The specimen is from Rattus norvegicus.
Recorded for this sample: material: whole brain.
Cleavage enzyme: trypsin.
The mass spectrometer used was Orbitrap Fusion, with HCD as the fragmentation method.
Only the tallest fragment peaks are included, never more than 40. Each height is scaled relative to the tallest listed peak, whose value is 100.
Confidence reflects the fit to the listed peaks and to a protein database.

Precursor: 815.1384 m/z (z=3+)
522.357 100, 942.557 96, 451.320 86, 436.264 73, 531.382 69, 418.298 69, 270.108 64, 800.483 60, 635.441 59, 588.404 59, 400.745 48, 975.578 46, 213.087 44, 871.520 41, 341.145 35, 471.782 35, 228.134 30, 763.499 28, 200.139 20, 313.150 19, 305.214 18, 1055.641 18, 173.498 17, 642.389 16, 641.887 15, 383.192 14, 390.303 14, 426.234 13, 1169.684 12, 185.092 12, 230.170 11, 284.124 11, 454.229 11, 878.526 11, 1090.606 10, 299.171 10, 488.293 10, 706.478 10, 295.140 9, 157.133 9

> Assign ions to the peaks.
451.320	y1 +K[+304.2071]
522.357	y2 +A
635.441	y3 +L
706.478	y4 +A
763.499	y5 +G
878.526	y6 +D
975.578	y7 +P
488.293	y7^2
1090.606	y8 +D
418.298	b1 +[+304.2071]-L
531.382	b2 +L
588.404	b3 +G
800.483	b5 +PD
871.520	b6 +A
942.557	b7 +A
1055.641	b8 +I
1169.684	b9 +N
390.303	a1
185.092	int(PD-28)
200.139	int(IN-28)
213.087	int(PD)
228.134	int(IN)
270.108	int(GPD)
284.124	int(PDA)
299.171	int(AIN)
341.145	int(GPDA)
383.192	int(LGPD)
454.229	int(PDGAL)
305.214	tag ion

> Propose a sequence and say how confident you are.
* [+304.2071]-LLGPDAAINLADPDGALAK[+304.2071] (confidence 0.99)

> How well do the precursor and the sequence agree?
The theoretical m/z is 815.1399, which gives an error of -1.9 ppm.